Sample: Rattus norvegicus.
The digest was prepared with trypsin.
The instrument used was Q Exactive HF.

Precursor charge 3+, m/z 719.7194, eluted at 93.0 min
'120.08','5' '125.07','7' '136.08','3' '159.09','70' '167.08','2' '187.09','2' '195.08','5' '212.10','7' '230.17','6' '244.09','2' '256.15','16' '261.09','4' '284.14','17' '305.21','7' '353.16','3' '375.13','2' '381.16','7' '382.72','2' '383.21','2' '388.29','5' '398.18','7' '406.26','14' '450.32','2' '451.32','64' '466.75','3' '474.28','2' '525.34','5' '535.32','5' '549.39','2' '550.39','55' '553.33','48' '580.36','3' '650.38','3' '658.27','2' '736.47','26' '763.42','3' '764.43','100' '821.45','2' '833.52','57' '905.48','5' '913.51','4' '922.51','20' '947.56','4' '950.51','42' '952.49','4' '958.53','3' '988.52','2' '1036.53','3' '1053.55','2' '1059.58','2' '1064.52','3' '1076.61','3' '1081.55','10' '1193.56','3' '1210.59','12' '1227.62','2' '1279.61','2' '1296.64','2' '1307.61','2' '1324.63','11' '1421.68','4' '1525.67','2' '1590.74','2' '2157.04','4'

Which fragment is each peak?
451.32 -> y(1) +K[+304.2071], 550.39 -> y(2) +V, 736.47 -> y(3) +W, 833.52 -> y(4) +P, 947.56 -> y(5) +N, 474.28 -> y(5) 2+, 1076.61 -> y(6) +E, 406.26 -> b(1) +[+304.2071]-T, 553.33 -> b(2) +F, 650.38 -> b(3) +P, 764.43 -> b(4) +N, 950.51 -> b(5) +W, 1081.55 -> b(6) +M, 1210.59 -> b(7) +E, 1324.63 -> b(8) +N, 1421.68 -> b(9) +P, 1059.58 -> y(6)-NH3, 535.32 -> b(2)-H2O, 1064.52 -> b(6)-NH3, 1193.56 -> b(7)-NH3, 1307.61 -> b(8)-NH3, 1590.74 -> b(10)-NH3, 525.34 -> a(2), 922.51 -> a(5), 1053.55 -> a(6), 1296.64 -> a(8), 212.10 -> int(PN), 244.09 -> int(EN), 256.15 -> int(PW-CO), 261.09 -> int(ME), 284.14 -> int(PW), 375.13 -> int(MEN), 383.21 -> int(PWV), 398.18 -> int(PNW), 658.27 -> int(PNWME), 120.08 -> imm. F, 159.09 -> imm. W, 305.21 -> intact tag

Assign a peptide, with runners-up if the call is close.
  [+304.2071]-TFPNWMENPWVK[+304.2071], probability 0.99

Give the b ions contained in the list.
b1, b2, b3, b4, b5, b6, b7, b8 and b9.

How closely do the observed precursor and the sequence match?
-0.5 ppm, based on a calculated m/z of 719.7197.